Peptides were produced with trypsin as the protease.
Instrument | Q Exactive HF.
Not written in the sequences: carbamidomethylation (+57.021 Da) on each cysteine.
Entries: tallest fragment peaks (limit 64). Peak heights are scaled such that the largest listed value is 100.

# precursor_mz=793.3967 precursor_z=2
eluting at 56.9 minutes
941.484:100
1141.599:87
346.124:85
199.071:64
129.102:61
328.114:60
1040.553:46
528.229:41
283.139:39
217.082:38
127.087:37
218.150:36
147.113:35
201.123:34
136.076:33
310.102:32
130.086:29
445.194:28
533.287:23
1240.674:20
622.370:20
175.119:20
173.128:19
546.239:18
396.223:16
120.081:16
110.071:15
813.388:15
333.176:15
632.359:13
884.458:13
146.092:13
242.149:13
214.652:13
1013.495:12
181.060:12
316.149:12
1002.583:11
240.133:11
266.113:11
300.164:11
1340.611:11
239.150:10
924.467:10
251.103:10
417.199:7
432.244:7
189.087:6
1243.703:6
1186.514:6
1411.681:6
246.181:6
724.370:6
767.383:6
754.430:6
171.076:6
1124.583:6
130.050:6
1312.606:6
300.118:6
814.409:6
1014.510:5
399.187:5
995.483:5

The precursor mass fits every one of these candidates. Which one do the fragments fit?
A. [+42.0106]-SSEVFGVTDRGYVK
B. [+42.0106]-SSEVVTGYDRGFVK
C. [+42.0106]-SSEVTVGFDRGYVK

Option C. Totals of matched b and y ions: 10 for A, 11 for B and 14 for C.

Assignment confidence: confident, 99%
Peak assignments: 120.081 = F immonium; 129.102 = y1-H2O; 130.050 = b1; 130.086 = y1-NH3; 136.076 = Y immonium; 147.113 = y1; 173.128 = VT-CO internal; 189.087 = a2; 199.071 = b2-H2O; 201.123 = VT internal; 217.082 = b2; 246.181 = y2; 316.149 = SEV internal; 328.114 = b3-H2O; 346.124 = b3; 417.199 = a4; 445.194 = b4; 528.229 = b5-H2O; 546.239 = b5; 622.370 = y5; 884.458 = y7; 941.484 = y8; 1040.553 = y9; 1124.583 = y10-NH3; 1141.599 = y10; 1240.674 = y11; 1340.611 = b12